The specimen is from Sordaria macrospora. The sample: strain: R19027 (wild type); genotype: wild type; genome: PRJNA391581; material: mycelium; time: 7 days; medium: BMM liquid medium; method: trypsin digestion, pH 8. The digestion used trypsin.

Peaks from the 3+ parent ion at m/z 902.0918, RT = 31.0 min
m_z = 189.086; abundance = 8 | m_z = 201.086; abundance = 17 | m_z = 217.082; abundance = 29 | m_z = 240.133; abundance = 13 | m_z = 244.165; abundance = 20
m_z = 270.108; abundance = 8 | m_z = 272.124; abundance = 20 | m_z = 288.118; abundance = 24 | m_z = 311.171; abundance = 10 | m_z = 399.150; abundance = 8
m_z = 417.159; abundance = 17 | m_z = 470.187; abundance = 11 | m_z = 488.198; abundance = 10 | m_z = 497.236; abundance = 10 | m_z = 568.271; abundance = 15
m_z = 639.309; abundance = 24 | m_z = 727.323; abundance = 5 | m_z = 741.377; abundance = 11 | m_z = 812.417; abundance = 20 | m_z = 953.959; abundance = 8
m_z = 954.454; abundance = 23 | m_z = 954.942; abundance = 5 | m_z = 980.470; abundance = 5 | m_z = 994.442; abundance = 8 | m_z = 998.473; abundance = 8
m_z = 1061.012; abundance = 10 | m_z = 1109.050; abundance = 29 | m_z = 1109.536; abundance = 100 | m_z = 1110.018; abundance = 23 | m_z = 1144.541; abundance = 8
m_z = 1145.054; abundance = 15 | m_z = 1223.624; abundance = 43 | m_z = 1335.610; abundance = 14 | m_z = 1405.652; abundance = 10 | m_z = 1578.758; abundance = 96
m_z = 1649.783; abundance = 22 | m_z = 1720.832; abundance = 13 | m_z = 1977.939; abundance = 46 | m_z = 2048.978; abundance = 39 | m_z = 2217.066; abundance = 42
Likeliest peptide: SEAEAPAAAGEAAPEEPKADAPAAEEPK
Reliability: almost certain
PTMs: none; Share of listed intensity explained: 79%; Bond coverage: 15 of 27; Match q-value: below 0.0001; Source protein: 14-3-3 domain-containing protein (SMACR_00625, A0A8S8ZRF9); Position in protein: 233-260; Taxon: Sordaria macrospora; Neutral mass: 2703.254 Da
Peaks accounted for: a2 at 189.086, internal EA at 201.086, b2 at 217.082, internal APA at 240.133, y2 at 244.165, b3-H2O at 270.108, internal AEA at 272.124, b3 at 288.118, internal APAA at 311.171, b4-H2O at 399.150, b4 at 417.159, b5-H2O at 470.187, b5 at 488.198, internal PAAAGE at 497.236, b8 at 727.323, y7 at 741.377, y8 at 812.417, y19^2 at 953.959, y10-H2O at 980.470, y10 at 998.473, y11-NH3 at 1109.536, y24^2 at 1144.541, y12 at 1223.624, y15 at 1578.758, y16 at 1649.783, y17 at 1720.832, y20 at 1977.939, y21 at 2048.978, y23 at 2217.066